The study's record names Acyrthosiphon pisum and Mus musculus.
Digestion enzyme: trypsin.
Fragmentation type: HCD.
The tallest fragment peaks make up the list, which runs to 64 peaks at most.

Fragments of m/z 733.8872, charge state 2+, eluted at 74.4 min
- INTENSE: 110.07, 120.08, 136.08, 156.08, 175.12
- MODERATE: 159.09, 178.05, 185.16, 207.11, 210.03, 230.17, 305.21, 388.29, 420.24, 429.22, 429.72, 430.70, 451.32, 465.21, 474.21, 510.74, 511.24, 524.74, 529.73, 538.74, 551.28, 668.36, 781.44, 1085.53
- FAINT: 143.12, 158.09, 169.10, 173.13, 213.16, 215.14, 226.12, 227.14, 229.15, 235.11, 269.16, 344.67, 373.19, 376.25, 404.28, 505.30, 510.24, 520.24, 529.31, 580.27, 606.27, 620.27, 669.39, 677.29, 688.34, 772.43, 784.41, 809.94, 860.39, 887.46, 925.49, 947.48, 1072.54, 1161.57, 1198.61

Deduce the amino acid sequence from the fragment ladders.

The precursor ion at m/z 733.8872 carries charge 2+, so its neutral mass is 1465.760 Da.

Beginning at a proton (1.007), read the b ions from the N-terminus:
b1 376.25: +375.24 = A with the terminal +304.21
b2 505.30: +129.05 = E
b3 668.36: +163.06 = Y
b4 781.44: +113.08 = L/I
b6 925.49: +144.05 = a gap that could be G + S
b7 1085.53: +160.04 = C(+57.02)
b8 1198.61: +113.08 = L/I
From the final b ion to the whole peptide (MH+ minus water): 250.15 = a gap that could be H + L/I

Result: (tmtpro)-AEYL(144.05 Da)C(cam)L(250.15 Da), incomplete where a mass is shown. L = Leu or Ile.

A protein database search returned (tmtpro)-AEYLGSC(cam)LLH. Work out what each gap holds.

144.05: GS, 144.053 by calculation
250.15: LH, 250.143 by calculation
Peptide mass: 1465.756 Da (calculated).

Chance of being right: 99%
Identified fragments: 110.07 -> Imm-H; 136.08 -> Imm-Y; 156.08 -> y(1); 269.16 -> y(2); 305.21 -> tag ion; 376.25 -> b(1); 505.30 -> b(2); 668.36 -> b(3); 781.44 -> b(4); 925.49 -> b(6); 1085.53 -> b(7); 1198.61 -> b(8)